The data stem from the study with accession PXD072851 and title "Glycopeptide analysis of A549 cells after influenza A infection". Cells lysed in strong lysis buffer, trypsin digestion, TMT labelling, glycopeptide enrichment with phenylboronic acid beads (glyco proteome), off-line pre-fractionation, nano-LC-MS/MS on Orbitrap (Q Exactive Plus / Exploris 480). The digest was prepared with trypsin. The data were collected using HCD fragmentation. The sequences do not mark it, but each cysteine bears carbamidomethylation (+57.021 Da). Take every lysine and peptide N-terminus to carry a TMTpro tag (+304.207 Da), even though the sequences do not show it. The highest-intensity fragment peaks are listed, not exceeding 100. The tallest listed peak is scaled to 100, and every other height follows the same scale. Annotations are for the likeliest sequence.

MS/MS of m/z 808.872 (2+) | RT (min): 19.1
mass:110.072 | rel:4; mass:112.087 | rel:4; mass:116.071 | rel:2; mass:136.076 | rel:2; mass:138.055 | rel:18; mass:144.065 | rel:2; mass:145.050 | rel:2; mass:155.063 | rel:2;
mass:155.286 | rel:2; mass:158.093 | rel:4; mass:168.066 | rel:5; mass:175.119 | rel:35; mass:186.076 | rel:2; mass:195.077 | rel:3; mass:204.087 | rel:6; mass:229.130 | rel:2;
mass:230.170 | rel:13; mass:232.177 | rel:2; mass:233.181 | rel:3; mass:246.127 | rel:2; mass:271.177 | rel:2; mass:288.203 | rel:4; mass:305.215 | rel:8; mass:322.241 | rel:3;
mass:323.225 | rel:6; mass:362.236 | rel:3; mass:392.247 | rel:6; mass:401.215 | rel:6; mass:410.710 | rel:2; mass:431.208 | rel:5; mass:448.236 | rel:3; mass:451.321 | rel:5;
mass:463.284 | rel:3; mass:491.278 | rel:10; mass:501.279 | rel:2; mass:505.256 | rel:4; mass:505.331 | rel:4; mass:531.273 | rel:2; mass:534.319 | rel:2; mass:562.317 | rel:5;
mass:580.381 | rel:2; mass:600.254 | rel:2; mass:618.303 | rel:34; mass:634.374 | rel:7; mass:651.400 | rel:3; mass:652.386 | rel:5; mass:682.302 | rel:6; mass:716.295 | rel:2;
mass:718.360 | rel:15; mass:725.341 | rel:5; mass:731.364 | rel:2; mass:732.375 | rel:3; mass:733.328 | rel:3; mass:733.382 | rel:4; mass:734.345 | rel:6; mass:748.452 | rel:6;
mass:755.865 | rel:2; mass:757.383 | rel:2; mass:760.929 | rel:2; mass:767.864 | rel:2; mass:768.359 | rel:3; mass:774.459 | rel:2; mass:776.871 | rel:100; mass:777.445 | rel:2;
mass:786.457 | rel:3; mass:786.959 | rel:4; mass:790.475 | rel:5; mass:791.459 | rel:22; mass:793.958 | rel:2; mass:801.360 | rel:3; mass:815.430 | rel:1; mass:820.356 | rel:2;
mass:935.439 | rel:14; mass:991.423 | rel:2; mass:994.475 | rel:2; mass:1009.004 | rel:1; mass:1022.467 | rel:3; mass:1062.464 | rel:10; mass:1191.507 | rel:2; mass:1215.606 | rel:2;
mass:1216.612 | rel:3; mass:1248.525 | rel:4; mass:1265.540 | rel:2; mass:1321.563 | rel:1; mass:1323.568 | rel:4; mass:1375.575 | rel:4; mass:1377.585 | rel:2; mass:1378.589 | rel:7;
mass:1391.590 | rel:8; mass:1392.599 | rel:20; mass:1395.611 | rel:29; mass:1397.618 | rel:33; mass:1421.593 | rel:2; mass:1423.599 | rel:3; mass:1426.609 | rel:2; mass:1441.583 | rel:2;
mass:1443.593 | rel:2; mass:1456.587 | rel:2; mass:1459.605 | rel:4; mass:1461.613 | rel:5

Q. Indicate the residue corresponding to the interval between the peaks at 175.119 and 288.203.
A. Observed 113.084, residue mass 113.084, matched to leucine or isoleucine (L/I).

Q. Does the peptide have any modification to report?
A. Yes, it carries oxidation on M9.

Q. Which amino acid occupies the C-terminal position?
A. Residue: arginine (R).

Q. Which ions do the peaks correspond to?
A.
y1 +R: 175.119
y2 +L: 288.203
y3 +C: 448.236
y5 +SM(+15.99): 682.302
b1 +G: 362.236
b2 +E: 491.278
b3 +A: 562.317
b5 +GN: 733.382
b7 +SD: 935.439
b8 +S: 1022.467
y1-NH3: 158.093
y2-NH3: 271.177
y3-NH3: 431.208
y4-CH4SO: 531.273
y5-CH4SO: 618.303
y6-CH4SO: 733.328
y9-CH4SO: 991.423
y10-CH4SO: 1062.464
y11-CH4SO: 1191.507
b10-CH4SO: 1265.540
a2: 463.284
a3: 534.319
a8: 994.475
parent-CH4SO++: 776.871
Imm-R-NH3: 112.087
intact tag: 305.215

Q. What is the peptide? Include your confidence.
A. GEAGNSDSM(+15.99)CLR
Reliability: high, 99%

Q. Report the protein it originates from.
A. Proliferation marker protein Ki-67 (MKI67, P46013, Homo sapiens), residues 3190 to 3201.

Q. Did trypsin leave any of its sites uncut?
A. There are none.

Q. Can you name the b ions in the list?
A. b1, b2, b3, b5, b7 and b8.

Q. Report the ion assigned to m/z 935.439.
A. The m/z 935.439 peak is b7, meaning the first 7 residues (GEAGNSD), charge 1+.